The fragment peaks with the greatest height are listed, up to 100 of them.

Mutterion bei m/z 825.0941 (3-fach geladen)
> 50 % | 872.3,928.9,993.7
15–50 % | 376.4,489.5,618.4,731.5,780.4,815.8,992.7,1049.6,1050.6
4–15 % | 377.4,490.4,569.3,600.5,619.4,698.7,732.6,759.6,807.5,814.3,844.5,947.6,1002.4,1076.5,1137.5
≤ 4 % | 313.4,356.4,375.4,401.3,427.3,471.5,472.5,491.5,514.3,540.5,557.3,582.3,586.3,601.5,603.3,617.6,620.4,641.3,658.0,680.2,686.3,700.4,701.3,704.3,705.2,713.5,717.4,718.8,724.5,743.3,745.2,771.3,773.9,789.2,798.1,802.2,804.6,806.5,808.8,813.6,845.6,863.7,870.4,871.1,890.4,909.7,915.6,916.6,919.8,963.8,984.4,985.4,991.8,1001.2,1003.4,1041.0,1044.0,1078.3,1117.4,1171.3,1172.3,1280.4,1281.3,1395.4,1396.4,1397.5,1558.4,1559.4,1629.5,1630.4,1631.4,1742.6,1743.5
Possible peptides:
  (tmt)-GNANDIGMDYDYALLELK(tmt): very strong, 99%
Modifications: a TMT 6/10/11-plex tag on the N-terminus and a TMT 6/10/11-plex tag on K18 | Theoretical neutral mass: 2472.2612 Da | Explained intensity: 64% | Cleavages seen: 10 of 17 | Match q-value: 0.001 | Protein match: Serine protease 23 (Prss23, Q9D6X6) | Position in protein: 235-252 | Species: Mus musculus | Precursor neutral mass: 2472.260 Da | Order not fixed by the main ion series: G1-N2, A3-D5, G7-M8, D9-Y12
Assigned peaks:
ion	m/z
b15^2+	928.9
b14^2+	872.3
y1	376.4
b13^2+	815.8
y2	489.5
y3	618.4
b17^2+	1049.6
y15-H2O^2+ or b16^2+	992.7
y4	731.5
y3 M+1	619.4
y1 M+1	377.4
y2 M+1	490.4
b6	814.3
y4 M+1	732.6
b4-NH3	569.3
y5	844.5
y3-H2O	600.5
b8	1002.4
b13-H2O^2+	806.5
b5	701.3
b2	401.3
y5 M+1	845.6
y4-H2O	713.5
y2-H2O	471.5
y6	915.6
b8 M+1	1003.4
y3-H2O M+1	601.5

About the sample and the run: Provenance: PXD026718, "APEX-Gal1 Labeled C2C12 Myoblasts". The origin of the sample is Mus musculus. The study looks for cell-surface interaction partners of the glycan binding protein galectin-1 in mouse myoblasts, since these interactions influence myogenic differentiation. A proximity labeling (APEX) galectin-1 construct biotinylated nearby proteins, which were enriched on streptavidin and quantified by TMT-multiplexed LC-MS/MS. Recorded for this sample: strain: C2C12; material: myoblast cells; treatment: APEX-galectin-1 proximity labeling; extract: streptavidin enrichment of biotinylated proteins. enzyme=trypsin. Which instrument and fragmentation? Orbitrap Fusion and CID. The fragment scans are low resolution (about ±0.5 m/z).